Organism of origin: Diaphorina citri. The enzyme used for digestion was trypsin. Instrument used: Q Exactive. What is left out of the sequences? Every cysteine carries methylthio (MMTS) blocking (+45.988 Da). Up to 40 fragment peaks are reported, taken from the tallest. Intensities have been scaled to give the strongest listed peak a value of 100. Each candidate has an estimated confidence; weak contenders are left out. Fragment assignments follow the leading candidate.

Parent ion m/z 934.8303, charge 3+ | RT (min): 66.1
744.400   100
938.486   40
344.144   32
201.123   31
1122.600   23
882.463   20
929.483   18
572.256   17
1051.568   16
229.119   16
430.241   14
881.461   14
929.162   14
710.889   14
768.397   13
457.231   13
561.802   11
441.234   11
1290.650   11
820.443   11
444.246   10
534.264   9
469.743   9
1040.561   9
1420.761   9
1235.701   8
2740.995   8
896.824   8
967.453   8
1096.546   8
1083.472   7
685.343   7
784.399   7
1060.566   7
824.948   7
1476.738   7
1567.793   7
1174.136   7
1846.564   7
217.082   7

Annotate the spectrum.
534.264 → y6
744.400 → y8 +PL
881.461 → y9 +H
441.234 → y9++
938.486 → y10 +G
469.743 → y10++
1051.568 → y11 +L
1122.600 → y12 +A
561.802 → y12++
1235.701 → y13 +I
1420.761 → y16 +GGA
710.889 → y16++
768.397 → y17++ +N(deam)
824.948 → y18++ +L
229.119 → b2 +DL
344.144 → b3 +D
457.231 → b4 +L
572.256 → b5 +D
685.343 → b6 +I
1040.561 → b9 +NKL
1567.793 → b15
784.399 → b15++
201.123 → a2
929.162 → precursor-NH3+++

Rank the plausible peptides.
DLDLDINKLNLN(deam)GGAIALGHPLGASGSR, probability 99%

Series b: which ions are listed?
b2, b3, b4, b5, b6, b9 and b15.